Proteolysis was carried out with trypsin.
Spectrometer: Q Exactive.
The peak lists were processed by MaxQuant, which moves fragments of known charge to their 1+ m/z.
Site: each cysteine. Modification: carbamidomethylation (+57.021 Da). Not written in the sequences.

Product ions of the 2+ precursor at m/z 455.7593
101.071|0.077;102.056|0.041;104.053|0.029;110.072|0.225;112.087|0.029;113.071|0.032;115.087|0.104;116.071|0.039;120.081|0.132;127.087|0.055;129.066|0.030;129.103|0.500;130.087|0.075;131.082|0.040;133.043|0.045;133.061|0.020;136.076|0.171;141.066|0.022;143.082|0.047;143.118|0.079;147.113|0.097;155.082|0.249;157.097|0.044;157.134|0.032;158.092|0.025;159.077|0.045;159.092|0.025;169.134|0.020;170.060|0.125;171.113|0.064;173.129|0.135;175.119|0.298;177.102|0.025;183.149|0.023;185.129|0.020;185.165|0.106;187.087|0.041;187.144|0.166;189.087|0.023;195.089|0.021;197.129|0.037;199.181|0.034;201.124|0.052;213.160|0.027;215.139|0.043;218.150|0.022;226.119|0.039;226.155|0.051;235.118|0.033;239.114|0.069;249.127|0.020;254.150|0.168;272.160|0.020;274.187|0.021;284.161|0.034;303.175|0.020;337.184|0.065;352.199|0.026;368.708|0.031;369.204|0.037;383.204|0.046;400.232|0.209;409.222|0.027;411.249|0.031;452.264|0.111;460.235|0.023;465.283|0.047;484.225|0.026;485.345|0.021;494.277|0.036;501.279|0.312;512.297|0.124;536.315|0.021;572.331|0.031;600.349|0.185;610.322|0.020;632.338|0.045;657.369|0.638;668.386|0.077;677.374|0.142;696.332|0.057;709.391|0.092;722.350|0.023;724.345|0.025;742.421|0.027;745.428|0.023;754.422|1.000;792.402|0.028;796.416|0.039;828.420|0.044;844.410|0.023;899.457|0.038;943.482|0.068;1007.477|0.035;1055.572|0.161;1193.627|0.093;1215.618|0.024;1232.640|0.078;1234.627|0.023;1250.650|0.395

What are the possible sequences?
#1 GVPGVTPQR (secure, 99%)

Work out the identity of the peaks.
y1 = 175.119, y2 = 303.175, y3 = 400.232, y4 = 501.279, y5 = 600.349, y6 = 657.369, y7 = 754.422, b2 = 157.097, b3 = 254.150, y1-NH3 = 158.092, y3-NH3 = 383.204, y7-H2O++ = 368.708, y7-NH3++ = 369.204, a2 = 129.103, a3 = 226.155, internal PG-CO = 127.087, internal PG = 155.082, internal VP-CO = 169.134, internal VT-CO = 173.129, internal VP = 197.129, internal VT = 201.124, internal PQ = 226.119, immonium Q = 101.071, immonium R-NH3 = 112.087

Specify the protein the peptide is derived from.
tRNA 4-demethylwyosine synthase (AdoMet-dependent) (Tb07.21H15.230, Q57XT3), residues 521 to 529.